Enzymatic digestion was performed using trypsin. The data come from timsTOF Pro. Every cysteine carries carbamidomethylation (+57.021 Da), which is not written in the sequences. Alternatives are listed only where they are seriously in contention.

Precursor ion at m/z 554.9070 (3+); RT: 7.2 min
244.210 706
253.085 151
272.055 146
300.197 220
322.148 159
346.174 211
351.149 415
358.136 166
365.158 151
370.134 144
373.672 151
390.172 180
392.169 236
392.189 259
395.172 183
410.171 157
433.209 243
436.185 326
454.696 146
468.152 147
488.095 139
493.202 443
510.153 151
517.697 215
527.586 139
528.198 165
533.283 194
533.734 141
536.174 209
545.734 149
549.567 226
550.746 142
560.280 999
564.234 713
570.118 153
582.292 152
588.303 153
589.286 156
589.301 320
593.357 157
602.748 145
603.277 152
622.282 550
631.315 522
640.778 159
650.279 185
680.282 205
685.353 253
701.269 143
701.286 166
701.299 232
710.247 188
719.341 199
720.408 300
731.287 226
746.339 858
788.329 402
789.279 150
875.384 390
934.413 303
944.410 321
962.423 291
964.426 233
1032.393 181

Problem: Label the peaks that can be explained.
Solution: 436.185 = y3 | 493.202 = y4 | 564.234 = y5 | 701.299 = y6 | 351.149 = y6++ | 788.329 = y7 | 1032.393 = y9 | 560.280 = b5 | 631.315 = b6 | 746.339 = b7 | 373.672 = b7++ | 875.384 = b8 | 962.423 = b9 | 365.158 = b7-NH3++ | 944.410 = b9-H2O | 934.413 = a9

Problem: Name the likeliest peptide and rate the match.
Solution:
#1 AKTCVADESHAGCEK (0.99)

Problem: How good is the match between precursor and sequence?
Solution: Calc. m/z 554.9119, error -8.8 ppm.